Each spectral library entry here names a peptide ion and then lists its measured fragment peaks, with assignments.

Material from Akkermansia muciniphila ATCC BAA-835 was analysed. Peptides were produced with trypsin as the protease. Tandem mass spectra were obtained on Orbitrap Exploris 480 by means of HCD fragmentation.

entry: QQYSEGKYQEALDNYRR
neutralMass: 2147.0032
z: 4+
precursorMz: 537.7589
mz_array: [664.32, 136.08, 129.10, 533.26, 576.95, 533.51, 582.79, 504.92, 631.30, 756.88, 518.76, 579.31, 304.67, 678.34, 110.07, 541.93, 642.39, 432.23, 120.08, 240.10, 454.24, 647.84, 574.28, 101.07, 175.12, 713.43, 864.92, 129.07, 629.32, 186.12, 458.25, 668.32, 756.44, 218.15, 821.40, 574.97, 522.77, 233.16, 469.92, 529.25, 503.30, 239.11, 590.98, 547.94, 665.84, 212.10, 672.34, 675.27, 529.00, 748.38, 600.32, 147.11, 608.33, 223.11, 321.70, 617.35, 730.43, 908.45, 728.37, 803.37, 739.41, 897.49, 146.09, 485.92]
intensity_array: [100, 90, 81, 74, 71, 64, 51, 42, 42, 41, 40, 39, 36, 33, 31, 31, 30, 30, 29, 28, 25, 24, 24, 23, 22, 20, 20, 19, 19, 19, 19, 18, 17, 17, 17, 17, 16, 14, 13, 13, 13, 13, 13, 13, 12, 12, 12, 12, 11, 11, 11, 11, 11, 10, 10, 9, 9, 9, 9, 9, 9, 9, 8, 8]
ion: ["y(10)++", "imm(Y)", null, "p-H2O++++", "y(14)+++", "p-NH3++++", "y(9)++", "y(12)+++", "y(15)+++", "y(12)++", "y(8)++", null, "y(4)++", null, null, null, null, null, null, "b(2)-NH3", "y(7)++", null, "y(9)-NH3++", "a(1)", "y(1)", null, "y(14)++", null, null, "int. GK", null, null, null, null, "y(13)++", null, null, null, null, null, null, "b(2)-H2O", null, "y(13)+++", null, null, null, null, null, null, null, null, "y(4)", null, null, null, null, null, "y(11)++", "b(7)-H2O", null, null, null, "y(11)+++"]
How sure: 0.99

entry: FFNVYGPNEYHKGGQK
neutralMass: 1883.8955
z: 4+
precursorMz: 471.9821
mz_array: [577.84, 670.40, 233.16, 120.08, 829.40, 136.08, 651.37, 608.31, 854.52, 772.38, 527.31, 607.80, 491.79, 461.25, 372.19, 783.49, 828.40, 261.16, 409.19, 579.29, 335.70, 301.15, 483.28, 482.79, 513.79, 101.07, 171.11, 508.26, 634.38, 569.33, 389.22, 982.58, 771.37, 271.14, 480.26, 485.27, 587.32, 267.15, 386.53, 173.09, 283.14, 145.10, 200.10, 129.10, 654.37, 186.12, 346.18, 474.28, 689.83, 599.29, 392.25, 530.76, 295.14, 175.12, 466.27, 427.76, 573.34, 582.83, 143.12, 817.43, 625.37, 354.18, 262.12, 463.25]
intensity_array: [100, 66, 53, 48, 48, 45, 32, 20, 16, 14, 14, 13, 13, 13, 12, 11, 10, 10, 10, 9, 9, 7, 7, 6, 6, 6, 6, 5, 5, 5, 5, 5, 5, 5, 5, 5, 5, 4, 4, 4, 4, 4, 4, 4, 4, 4, 4, 4, 4, 3, 3, 3, 3, 3, 3, 3, 3, 3, 3, 3, 3, 3, 3, 3]
ion: [null, null, null, "imm(F)", null, "imm(Y)", null, null, null, null, null, "y(11)++", null, null, "y(4)-NH3", null, null, null, "b(3)", "y(10)++", null, null, null, null, null, "imm(Q)", null, "b(4)", null, null, "y(4)", null, null, null, "a(4)", null, null, "a(2)", "y(10)+++", null, null, null, null, "y(1)-H2O", "y(6)", null, null, null, null, "y(11)-NH3++", null, "y(9)++", "b(2)", null, null, null, null, null, null, "y(7)", null, "y(9)+++", null, null]
How sure: 0.99

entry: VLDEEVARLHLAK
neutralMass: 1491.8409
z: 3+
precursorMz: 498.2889
mz_array: [640.85, 697.39, 185.16, 583.34, 218.15, 475.74, 532.28, 129.10, 1063.55, 213.16, 950.47, 461.74, 130.09, 567.80, 187.14, 147.11, 331.23, 518.81, 518.28, 136.08, 110.07, 632.34, 624.34, 808.51, 631.84, 786.91, 813.41, 245.08, 786.41, 374.12, 588.82, 705.38, 175.11, 907.59, 1036.61, 574.83, 688.39, 574.33, 454.30, 1134.59, 704.88, 1035.55, 669.36, 519.32, 120.08, 468.29, 1176.64, 217.08, 203.10, 632.84, 229.12, 200.14, 926.50, 510.29, 275.21, 201.12, 576.81, 157.10, 791.50, 737.47, 700.33, 249.16, 922.48, 777.90]
intensity_array: [100, 59, 48, 22, 17, 16, 16, 15, 14, 12, 12, 11, 11, 11, 11, 10, 9, 9, 9, 9, 8, 8, 7, 7, 7, 7, 7, 6, 6, 6, 5, 5, 5, 5, 5, 5, 4, 4, 4, 4, 4, 4, 4, 4, 4, 3, 3, 3, 3, 3, 3, 3, 3, 3, 3, 3, 3, 2, 2, 2, 2, 2, 2, 2]
ion: ["y(11)++", "y(12)++", "a(2)", "y(10)++", "y(2)", null, null, "y(1)-H2O", null, "b(2)", null, null, "y(1)-NH3", null, null, "y(1)", "y(3)", "y(9)++", null, null, "imm(H)", "y(11)-NH3++", null, "y(7)", "y(11)-H2O++", null, null, "int. DE", null, "int. DEE", null, null, null, "y(8)", null, "y(10)-NH3++", "y(12)-H2O++", "y(10)-H2O++", "y(8)++", null, null, null, null, null, null, "y(4)", null, "int. DE-CO", null, null, "int. LD", "y(2)-H2O", null, null, null, "y(2)-NH3", null, null, null, "y(6)", null, null, null, null]
How sure: 0.99

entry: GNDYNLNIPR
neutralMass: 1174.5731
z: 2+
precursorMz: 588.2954
mz_array: [458.27, 129.10, 726.43, 272.17, 860.43, 499.30, 612.38, 120.08, 889.49, 488.25, 1004.52, 586.37, 136.08, 1064.52, 287.10, 175.12, 756.47, 172.07, 1149.61, 882.50, 147.11, 405.14, 385.26, 1029.58, 565.29, 1076.61, 1177.60, 616.31, 233.13, 538.81, 769.42, 915.48, 127.05, 294.18, 387.13, 261.12, 431.22, 130.09, 585.30, 270.07, 430.72, 251.10, 155.05, 159.09, 709.39, 1001.58, 255.14, 763.37, 685.37, 629.34, 989.57, 547.18, 452.27, 293.69, 101.07, 202.08, 502.16, 1178.62, 378.74, 143.12, 428.22, 110.07, 1007.50, 979.51]
intensity_array: [100, 99, 88, 77, 73, 54, 53, 49, 43, 39, 37, 35, 35, 32, 32, 31, 27, 25, 24, 24, 21, 20, 19, 19, 17, 16, 16, 16, 15, 15, 14, 14, 13, 13, 12, 12, 12, 12, 12, 12, 11, 11, 10, 10, 10, 9, 9, 9, 9, 9, 9, 8, 8, 8, 8, 8, 8, 8, 8, 7, 7, 7, 7, 7]
ion: [null, null, "y(6)", "y(2)", null, "y(4)", "y(5)", null, "y(7)", null, "y(8)", null, "imm(Y)", null, "b(3)", "y(1)", null, "b(2)", null, null, null, null, "y(3)", null, null, null, null, null, null, null, null, null, null, null, null, null, null, null, null, "b(3)-NH3", null, null, "b(2)-NH3", null, null, null, "y(2)-NH3", null, null, null, null, "b(5)-NH3", null, null, null, null, null, null, null, null, null, null, null, null]
How sure: 0.99